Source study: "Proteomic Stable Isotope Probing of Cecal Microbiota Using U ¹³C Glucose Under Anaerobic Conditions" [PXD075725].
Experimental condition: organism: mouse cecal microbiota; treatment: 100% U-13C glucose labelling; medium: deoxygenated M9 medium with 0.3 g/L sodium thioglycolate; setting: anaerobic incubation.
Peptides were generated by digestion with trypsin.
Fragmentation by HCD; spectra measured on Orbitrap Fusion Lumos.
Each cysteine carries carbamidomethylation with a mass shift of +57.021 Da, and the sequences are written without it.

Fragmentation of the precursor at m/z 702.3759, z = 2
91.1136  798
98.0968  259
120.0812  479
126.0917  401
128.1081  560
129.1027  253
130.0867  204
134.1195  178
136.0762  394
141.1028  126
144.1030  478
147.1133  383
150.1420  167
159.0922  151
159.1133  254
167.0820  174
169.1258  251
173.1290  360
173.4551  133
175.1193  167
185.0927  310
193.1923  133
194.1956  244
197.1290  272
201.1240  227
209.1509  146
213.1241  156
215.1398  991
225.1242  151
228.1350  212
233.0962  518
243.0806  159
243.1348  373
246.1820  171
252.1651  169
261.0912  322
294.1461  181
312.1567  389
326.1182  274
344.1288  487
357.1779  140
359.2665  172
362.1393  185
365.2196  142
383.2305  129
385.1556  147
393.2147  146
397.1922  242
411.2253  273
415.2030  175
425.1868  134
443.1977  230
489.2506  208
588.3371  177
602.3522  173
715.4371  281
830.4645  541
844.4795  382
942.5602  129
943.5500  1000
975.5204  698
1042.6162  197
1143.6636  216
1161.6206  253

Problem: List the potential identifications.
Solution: EMTVLELNDLVK, 99%

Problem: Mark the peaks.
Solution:
y1: 147.11
y2: 246.18
y3: 359.27
y5: 588.34
y7: 830.46
y8: 943.55
y9: 1042.62
y10: 1143.66
b2: 261.09
b3: 362.14
y1-H2O: 129.10
y1-NH3: 130.09
b2-H2O: 243.08
b3-H2O: 344.13
b4-H2O: 443.20
a2: 233.10
int. ELN: 357.18

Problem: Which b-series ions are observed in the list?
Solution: b2 and b3.

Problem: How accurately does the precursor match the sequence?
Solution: Since the calculated m/z is 702.3762, the error works out to -0.4 ppm.